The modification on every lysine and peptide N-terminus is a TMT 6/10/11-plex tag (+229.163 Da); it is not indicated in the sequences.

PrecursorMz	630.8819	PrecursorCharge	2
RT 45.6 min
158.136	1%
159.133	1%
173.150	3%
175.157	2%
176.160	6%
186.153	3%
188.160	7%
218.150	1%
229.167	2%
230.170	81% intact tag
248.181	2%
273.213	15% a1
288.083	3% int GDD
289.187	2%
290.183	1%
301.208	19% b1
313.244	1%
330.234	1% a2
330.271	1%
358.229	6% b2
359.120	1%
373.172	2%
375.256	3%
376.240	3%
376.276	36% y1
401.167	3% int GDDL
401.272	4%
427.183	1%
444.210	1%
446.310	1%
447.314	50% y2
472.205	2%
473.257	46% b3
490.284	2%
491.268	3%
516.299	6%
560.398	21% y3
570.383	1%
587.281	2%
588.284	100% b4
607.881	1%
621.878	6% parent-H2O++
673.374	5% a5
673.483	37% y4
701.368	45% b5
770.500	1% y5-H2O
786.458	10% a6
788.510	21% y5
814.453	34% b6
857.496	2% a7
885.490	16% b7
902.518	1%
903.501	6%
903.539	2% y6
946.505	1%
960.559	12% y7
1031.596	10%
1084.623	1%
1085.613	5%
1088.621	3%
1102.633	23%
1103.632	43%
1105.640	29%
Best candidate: AGDDLIAK
Certainty: 99%
Modifications: only the fixed ones | Chemical formula: C50[13C]8H99N11[15N]2O17 | Mass error: +0.1 ppm | Explained intensity: 75% | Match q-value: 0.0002 | Protein's organism: Drosophila melanogaster | Stretches of unproven order: none

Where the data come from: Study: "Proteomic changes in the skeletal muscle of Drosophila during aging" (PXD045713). Taxon: Drosophila melanogaster. The sample: run type: fraction series; strain: w1118; material: thorax (skeletal muscle), male; mixed conditions: age 1 week and 8 weeks; fraction: 11. Digestion was done with trypsin. Instrument: Orbitrap Fusion, HCD.